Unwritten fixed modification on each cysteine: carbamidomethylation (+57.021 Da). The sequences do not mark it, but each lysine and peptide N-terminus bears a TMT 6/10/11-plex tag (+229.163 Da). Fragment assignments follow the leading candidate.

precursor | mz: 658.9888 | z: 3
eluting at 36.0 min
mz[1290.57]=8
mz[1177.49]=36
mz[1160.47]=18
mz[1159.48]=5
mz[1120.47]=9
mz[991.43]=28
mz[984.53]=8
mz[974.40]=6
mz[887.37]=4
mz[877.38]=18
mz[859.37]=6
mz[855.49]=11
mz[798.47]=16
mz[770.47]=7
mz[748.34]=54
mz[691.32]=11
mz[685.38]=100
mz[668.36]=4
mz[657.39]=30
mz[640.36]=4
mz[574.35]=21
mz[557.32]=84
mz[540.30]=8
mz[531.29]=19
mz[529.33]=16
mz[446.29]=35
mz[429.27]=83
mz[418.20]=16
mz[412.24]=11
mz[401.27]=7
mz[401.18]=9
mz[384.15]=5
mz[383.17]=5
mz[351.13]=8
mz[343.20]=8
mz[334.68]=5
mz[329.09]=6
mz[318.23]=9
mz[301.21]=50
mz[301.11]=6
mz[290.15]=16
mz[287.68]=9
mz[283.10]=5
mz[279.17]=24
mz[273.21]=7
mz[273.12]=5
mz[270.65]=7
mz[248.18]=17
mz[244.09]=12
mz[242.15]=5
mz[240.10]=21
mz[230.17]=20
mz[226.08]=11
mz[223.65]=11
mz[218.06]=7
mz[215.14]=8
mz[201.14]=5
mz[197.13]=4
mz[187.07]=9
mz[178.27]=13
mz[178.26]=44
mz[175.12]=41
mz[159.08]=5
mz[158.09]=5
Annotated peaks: y1-NH3 (158.09); int GE-CO (159.08); y1 (175.12); int GE (187.07); int GC (218.06); int EN-H2O (226.08); whole tag (230.17); int QI (242.15); int EN (244.09); y2-NH3 (273.12); a1 (273.21); int GEN-H2O (283.10); y2 (290.15); int GEN (301.11); b1 (301.21); y3-NH3 (401.18); a2 (401.27); b2-NH3 (412.24); y3 (418.20); b2 (429.27); a3 (529.33); y4 (531.29); b3-NH3 (540.30); b3 (557.32); a4 (657.39); b4-NH3 (668.36); b4 (685.38); y5 (691.32); y6 (748.34); a5 (770.47); b5 (798.47); b6 (855.49); y7-H2O (859.37); y7 (877.38); y8-NH3 (974.40); b7 (984.53); y8 (991.43); y9 (1120.47); y10-H2O (1159.48); y10-NH3 (1160.47); y10 (1177.49); y11 (1290.57)
Plausible peptides:
1. AQQQIGENEGCLQDR, 0.99
Modifications: only the fixed ones | Calculated mass: 1973.9428 Da | Explained intensity: 75% | Cleavages seen: 14 of 14 | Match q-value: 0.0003 | Protein match: Ankyrin repeat and LEM domain-containing protein 2 (Ankle2, A0A8C2M7D3) | Residues: 620-634 | Protein's organism: Cricetulus griseus | Measured neutral mass: 1973.945 Da

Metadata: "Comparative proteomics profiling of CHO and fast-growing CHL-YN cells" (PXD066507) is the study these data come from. Biological source: Cricetulus griseus. Proteolysis was carried out with trypsin. Instrument: Orbitrap Fusion Lumos, HCD.